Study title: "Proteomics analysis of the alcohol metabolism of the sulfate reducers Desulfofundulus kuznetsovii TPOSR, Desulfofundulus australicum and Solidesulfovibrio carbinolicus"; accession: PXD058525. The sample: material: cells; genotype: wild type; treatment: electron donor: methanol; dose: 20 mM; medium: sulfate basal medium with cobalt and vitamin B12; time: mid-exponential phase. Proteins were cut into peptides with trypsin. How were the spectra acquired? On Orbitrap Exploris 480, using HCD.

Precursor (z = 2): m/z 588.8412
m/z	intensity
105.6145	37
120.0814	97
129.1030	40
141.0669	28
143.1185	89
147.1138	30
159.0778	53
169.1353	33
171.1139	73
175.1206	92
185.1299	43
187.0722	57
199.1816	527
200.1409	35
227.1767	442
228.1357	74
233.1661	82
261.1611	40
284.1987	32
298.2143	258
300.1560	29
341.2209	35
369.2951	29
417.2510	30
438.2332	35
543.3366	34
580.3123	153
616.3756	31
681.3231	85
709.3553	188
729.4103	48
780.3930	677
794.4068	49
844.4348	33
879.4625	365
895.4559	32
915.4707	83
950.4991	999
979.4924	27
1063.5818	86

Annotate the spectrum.
y1 at 175.1206, y3 at 417.2510, y4 at 580.3123, y5 at 709.3553, y6 at 780.3930, y7 at 879.4625, y8 at 950.4991, y9 at 1063.5818, b2 at 227.1767, b3 at 298.2143, a2 at 199.1816, internal-AV-CO at 143.1185, internal-AV at 171.1139, internal-LA at 185.1299, internal-LAV at 284.1987, internal-VAE at 300.1560

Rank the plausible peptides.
{"LLAVAEYIER": "confident, 99%"}

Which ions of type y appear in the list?
y1, y3, y4, y5, y6, y7, y8 and y9.

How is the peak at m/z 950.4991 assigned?
The peak at m/z 950.4991 comes from y8, that is, the last 8 residues (AVAEYIER), charge 1+.